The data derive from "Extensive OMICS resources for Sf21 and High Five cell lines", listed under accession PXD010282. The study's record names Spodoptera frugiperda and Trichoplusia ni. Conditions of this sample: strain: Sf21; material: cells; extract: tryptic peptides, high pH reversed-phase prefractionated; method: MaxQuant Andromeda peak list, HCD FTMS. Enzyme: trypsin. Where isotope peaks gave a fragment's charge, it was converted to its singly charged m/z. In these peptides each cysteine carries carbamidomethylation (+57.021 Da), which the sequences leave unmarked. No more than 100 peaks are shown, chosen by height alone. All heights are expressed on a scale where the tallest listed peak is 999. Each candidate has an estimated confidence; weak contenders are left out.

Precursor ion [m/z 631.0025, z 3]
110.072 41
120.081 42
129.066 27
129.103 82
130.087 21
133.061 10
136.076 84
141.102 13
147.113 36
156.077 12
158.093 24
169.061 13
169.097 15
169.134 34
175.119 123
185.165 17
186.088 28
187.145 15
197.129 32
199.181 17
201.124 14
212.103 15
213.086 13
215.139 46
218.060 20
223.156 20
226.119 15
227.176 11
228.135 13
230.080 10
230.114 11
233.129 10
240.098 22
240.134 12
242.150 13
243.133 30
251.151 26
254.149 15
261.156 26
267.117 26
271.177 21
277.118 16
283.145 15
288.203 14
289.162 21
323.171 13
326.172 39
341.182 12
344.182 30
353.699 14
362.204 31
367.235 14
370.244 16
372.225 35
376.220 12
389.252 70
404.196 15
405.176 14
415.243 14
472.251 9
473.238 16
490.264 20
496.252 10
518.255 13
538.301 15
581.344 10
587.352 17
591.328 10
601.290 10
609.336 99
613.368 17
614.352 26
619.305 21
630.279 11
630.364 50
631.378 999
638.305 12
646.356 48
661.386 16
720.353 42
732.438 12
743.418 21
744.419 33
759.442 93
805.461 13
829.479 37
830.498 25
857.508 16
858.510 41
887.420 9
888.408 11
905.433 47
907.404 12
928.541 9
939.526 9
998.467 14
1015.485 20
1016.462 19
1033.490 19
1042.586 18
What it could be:
1. KLQFELVQGQTEQTNK | 99%
Formula: C82H135N23O28
Calculated mass: 1889.9847 Da
Backbone bonds with an ion: 11 of 15
Order not fixed by the main ion series: K1-Q3, F4-E5, G9-Q10
Matched peaks:
m/z 147.113: y1+
m/z 261.156: y2+
m/z 362.204: y3+
m/z 490.264: y4+
m/z 619.305: y5+
m/z 720.353: y6+
m/z 905.433: y8+
m/z 1033.490: y9+
m/z 370.244: b3+
m/z 646.356: b5+
m/z 759.442: b6+
m/z 858.510: b7+
m/z 129.103: y1-H2O+
m/z 130.087: y1-NH3+
m/z 472.251: y4-H2O+
m/z 473.238: y4-NH3+
m/z 601.290: y5-H2O+
m/z 887.420: y8-H2O+
m/z 888.408: y8-NH3+
m/z 1015.485: y9-H2O+
m/z 1016.462: y9-NH3+
m/z 405.176: internal QFE
m/z 120.081: imm F